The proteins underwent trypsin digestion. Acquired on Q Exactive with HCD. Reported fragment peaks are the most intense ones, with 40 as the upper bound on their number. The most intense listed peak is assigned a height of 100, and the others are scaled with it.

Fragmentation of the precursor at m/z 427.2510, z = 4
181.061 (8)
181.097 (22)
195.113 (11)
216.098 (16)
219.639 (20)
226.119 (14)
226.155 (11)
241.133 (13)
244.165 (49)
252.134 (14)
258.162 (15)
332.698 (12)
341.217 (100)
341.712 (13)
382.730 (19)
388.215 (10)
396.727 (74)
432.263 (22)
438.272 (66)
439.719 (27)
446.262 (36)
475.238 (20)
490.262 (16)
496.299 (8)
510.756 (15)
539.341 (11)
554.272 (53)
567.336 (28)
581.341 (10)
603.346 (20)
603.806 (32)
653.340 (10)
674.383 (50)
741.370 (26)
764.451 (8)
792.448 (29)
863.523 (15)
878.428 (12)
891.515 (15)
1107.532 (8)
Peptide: (cam)-GRPKAPQVYTIPPPK
Est. probability: 45%
Other contenders: GRPK(cam)APQVYTIPPPK (25%)
Peak annotations, assuming the first:
  341.217 y3
  396.727 b7++
  438.272 y4
  674.383 b12-H2O++
  244.165 y2
  446.262 b8++
  792.448 b7
  567.336 b5
  219.639 y4++
  891.515 b8
  863.523 a8
  226.119 int. PQ
  332.698 b6++
  195.113 int. PP
  226.155 y2-H2O
  539.341 a5
  388.215 b7-NH3++
  496.299 b4
  764.451 a7